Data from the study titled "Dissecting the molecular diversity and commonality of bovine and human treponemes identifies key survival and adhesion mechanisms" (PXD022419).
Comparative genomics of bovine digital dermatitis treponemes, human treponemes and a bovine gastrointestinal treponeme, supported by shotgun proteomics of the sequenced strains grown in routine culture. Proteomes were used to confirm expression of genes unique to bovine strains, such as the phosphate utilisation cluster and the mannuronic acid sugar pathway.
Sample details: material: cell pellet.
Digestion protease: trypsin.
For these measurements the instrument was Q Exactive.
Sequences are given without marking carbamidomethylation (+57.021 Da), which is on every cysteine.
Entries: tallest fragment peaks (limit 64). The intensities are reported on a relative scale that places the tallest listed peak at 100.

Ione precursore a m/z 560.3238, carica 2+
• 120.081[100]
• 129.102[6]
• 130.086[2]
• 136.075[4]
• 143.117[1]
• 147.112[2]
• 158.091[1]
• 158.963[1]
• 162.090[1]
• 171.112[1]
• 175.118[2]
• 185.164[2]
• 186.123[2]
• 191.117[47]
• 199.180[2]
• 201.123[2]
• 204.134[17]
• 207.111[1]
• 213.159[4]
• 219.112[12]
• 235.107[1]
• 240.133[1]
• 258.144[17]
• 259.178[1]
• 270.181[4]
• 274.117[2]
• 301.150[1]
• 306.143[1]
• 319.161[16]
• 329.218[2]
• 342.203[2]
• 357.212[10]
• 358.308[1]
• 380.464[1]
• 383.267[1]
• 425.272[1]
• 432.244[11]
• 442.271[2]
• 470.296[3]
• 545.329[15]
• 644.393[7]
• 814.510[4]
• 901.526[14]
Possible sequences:
* AFSGLVLLDGK (confidence 0.99)
PTMs: none | Molecular formula: C52H86N12O15 | Monoisotopic mass: 1118.6336 Da | Mass error: -0.5 ppm | Share of listed intensity explained: 92% | Bonds covered: 8 of 10 | Precursor neutral mass: 1118.633 Da | Residues whose order the peaks leave open: A1-F2, G4-L5
Fragment matches:
• 120.081[100] = imm(F)
• 129.102[6] = y1-H2O
• 130.086[2] = y1-NH3
• 136.075[4] = none
• 143.117[1] = int GL-CO
• 147.112[2] = y1
• 158.091[1] = none
• 158.963[1] = none
• 162.090[1] = none
• 171.112[1] = int GL
• 175.118[2] = none
• 185.164[2] = int LV-CO
• 186.123[2] = y2-H2O
• 191.117[47] = a2
• 199.180[2] = none
• 201.123[2] = none
• 204.134[17] = y2
• 207.111[1] = int FS-CO
• 213.159[4] = int LV
• 219.112[12] = b2
• 235.107[1] = int FS
• 240.133[1] = int SGL-H2O
• 258.144[17] = int SGL
• 259.178[1] = none
• 270.181[4] = int GLV
• 274.117[2] = none
• 301.150[1] = y3-H2O
• 306.143[1] = b3
• 319.161[16] = y3
• 329.218[2] = none
• 342.203[2] = int LLD
• 357.212[10] = int SGLV
• 358.308[1] = none
• 380.464[1] = none
• 383.267[1] = int GLVL
• 425.272[1] = none
• 432.244[11] = y4
• 442.271[2] = y9-H2O(2+)
• 470.296[3] = none
• 545.329[15] = y5
• 644.393[7] = y6
• 814.510[4] = y8
• 901.526[14] = y9